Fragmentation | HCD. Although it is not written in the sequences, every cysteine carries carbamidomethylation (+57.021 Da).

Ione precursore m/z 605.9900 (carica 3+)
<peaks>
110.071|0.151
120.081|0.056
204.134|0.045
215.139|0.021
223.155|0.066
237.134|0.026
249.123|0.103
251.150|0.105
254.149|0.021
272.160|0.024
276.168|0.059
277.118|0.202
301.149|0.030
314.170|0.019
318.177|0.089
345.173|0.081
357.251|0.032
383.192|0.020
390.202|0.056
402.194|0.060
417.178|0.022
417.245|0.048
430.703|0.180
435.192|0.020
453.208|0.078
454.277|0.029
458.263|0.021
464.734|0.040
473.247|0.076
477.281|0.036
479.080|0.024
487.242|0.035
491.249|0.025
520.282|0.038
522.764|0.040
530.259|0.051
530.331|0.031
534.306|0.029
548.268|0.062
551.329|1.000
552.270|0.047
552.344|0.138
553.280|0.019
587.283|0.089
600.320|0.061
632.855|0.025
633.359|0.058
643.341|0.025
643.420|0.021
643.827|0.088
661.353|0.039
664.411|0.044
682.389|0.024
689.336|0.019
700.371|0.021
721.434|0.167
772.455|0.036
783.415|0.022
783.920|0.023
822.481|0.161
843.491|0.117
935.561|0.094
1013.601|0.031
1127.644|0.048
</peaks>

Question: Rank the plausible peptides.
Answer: HLSDVHNGIAELLVNGK, probability 0.90

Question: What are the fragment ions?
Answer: 430.703 [b8^2+]; 110.071 [immonium H]; 843.491 [y8]; 251.150 [b2]; 587.283 [b11^2+]; 318.177 [y3]; 643.827 [b12^2+]; 345.173 [b6^2+]; 453.208 [b4]; 223.155 [a2]; 600.320 [parent-NH3^3+]; 402.194 [b7^2+]; 417.245 [y4]; 1127.644 [y11]; 552.270 [b5]; 204.134 [y2]; 522.764 [b10^2+]; 772.455 [y7]; 487.242 [b9^2+]; 1013.601 [y10]; 530.331 [y5]; 301.149 [y3-NH3]; 632.855 [y12^2+]; 682.389 [y13^2+]; 783.920 [y15^2+ isotope]; 783.415 [y15^2+]; 700.371 [b13^2+]; 643.420 [y6]; 435.192 [b4-H2O]; 314.170 [int IAE]; 689.336 [b6]

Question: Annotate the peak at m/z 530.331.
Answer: The signal at m/z 530.331 is annotated y5: the last 5 residues (LVNGK), charge 1+.

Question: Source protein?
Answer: DEP domain-containing protein 7 (DEPDC7, Q96QD5), residues 319 to 335.